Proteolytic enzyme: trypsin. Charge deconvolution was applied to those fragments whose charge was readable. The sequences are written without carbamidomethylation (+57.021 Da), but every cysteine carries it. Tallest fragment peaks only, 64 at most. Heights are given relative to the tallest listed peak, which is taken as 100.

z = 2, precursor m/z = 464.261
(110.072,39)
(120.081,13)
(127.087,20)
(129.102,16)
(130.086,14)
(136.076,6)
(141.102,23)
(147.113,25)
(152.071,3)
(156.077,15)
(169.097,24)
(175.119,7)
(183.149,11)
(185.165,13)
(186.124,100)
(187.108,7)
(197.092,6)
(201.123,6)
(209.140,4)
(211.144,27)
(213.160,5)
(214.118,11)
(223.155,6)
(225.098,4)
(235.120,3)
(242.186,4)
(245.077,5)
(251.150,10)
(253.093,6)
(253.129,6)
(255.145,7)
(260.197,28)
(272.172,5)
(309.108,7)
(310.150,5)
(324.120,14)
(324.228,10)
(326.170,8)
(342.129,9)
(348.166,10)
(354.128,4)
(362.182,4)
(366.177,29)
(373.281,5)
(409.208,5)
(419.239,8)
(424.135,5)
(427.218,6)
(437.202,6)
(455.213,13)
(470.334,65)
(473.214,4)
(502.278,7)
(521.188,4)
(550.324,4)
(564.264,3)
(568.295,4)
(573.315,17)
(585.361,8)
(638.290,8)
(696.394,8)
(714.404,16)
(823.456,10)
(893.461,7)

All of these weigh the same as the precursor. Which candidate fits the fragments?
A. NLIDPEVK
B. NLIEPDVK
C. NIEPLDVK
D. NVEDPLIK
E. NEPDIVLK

D (NVEDPLIK).

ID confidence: 99%
Identified fragments: 129.102 y1-H2O; 130.086 y1-NH3; 147.113 y1; 186.124 a2; 197.092 b2-NH3; 214.118 b2; 242.186 y2-H2O; 260.197 y2; 324.120 int EDP-H2O; 324.228 int PLI; 326.170 int DPL; 342.129 int EDP; 373.281 y3; 455.213 int EDPL; 470.334 y4; 585.361 y5; 696.394 y6-H2O; 714.404 y6